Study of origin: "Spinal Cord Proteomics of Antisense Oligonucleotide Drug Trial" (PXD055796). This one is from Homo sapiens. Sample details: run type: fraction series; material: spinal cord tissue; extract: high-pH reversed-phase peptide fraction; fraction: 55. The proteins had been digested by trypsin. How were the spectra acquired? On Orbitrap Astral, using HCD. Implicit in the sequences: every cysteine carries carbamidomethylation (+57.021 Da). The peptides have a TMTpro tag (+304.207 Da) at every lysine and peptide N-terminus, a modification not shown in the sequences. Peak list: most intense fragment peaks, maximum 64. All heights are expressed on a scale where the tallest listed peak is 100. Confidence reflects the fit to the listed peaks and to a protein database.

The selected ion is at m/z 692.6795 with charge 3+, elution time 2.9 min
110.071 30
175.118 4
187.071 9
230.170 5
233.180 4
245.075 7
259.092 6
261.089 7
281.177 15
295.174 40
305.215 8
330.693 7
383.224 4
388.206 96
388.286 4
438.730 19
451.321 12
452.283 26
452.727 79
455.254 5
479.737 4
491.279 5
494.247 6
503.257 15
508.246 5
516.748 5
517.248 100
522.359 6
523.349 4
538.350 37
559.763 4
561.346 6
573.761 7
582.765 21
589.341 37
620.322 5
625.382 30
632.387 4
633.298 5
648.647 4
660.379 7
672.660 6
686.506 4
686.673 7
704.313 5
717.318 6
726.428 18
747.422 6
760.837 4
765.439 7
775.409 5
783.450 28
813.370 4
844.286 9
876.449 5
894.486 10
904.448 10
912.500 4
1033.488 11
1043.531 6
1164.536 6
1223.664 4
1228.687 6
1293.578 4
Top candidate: FHADEEMEGTSSK (0.99)
Chemical formula: C76[13C]14H140N18[15N]4O31S
Calculated mass: 2075.0127 Da
Explained intensity: 81%
Protein match: Phosphatidylinositol 3,4,5-trisphosphate-dependent Rac exchanger 1 protein (PREX1, Q8TCU6)
Protein positions: 595-607
Taxon: Homo sapiens
Neutral mass: 2075.017 Da
Peak annotations:
* 110.071 = Imm-H
* 187.071 = int(AD)
* 245.075 = int(DE)
* 259.092 = int(EE)
* 261.089 = int(EM)
* 295.174 = b2 2+
* 305.215 = tag ion
* 330.693 = b3 2+
* 383.224 = y5-H2O 2+
* 388.206 = b4 2+
* 451.321 = y1
* 452.283 = b1
* 452.727 = b5 2+
* 508.246 = b6-H2O 2+
* 517.248 = b6 2+
* 538.350 = y2
* 561.346 = a2
* 573.761 = b7-H2O 2+
* 582.765 = b7 2+
* 589.341 = b2
* 625.382 = y3
* 632.387 = a3
* 660.379 = b3
* 686.673 = precursor-H2O 3+
* 717.318 = b10-H2O 2+
* 726.428 = y4
* 760.837 = b11-H2O 2+
* 765.439 = y5-H2O
* 775.409 = b4
* 783.450 = y5
* 876.449 = a5
* 894.486 = y6-H2O
* 904.448 = b5
* 912.500 = y6
* 1033.488 = b6
* 1043.531 = y7
* 1164.536 = b7
* 1293.578 = b8